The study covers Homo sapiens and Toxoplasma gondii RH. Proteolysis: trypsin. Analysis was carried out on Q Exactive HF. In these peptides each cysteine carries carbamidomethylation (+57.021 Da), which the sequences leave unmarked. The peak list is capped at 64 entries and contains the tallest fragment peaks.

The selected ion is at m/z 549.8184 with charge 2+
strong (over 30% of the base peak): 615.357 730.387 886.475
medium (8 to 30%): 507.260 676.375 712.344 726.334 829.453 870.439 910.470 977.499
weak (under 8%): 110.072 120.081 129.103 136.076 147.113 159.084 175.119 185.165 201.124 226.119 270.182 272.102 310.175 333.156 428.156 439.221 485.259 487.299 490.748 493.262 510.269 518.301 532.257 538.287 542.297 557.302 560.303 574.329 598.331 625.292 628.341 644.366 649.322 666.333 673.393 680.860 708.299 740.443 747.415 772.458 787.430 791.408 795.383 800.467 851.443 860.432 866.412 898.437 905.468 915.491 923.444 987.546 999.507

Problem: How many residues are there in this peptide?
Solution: Residues: 12.

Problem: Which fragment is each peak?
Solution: y1 +R = 175.12 | y5 = 487.30 | y7 +GA = 615.36 | y8 +D = 730.39 | y9 +V = 829.45 | y10 +G = 886.48 | b3 +VIG = 270.18 | y7-NH3 = 598.33 | a2 = 185.17

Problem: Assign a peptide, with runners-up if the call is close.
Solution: VIGVDGAAGIAR (99%)

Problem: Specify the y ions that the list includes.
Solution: y1, y5, y7, y8, y9 and y10.

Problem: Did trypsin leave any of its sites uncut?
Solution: None present.

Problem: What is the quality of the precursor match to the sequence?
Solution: Error in ppm: +2.7 (calculated m/z 549.8169).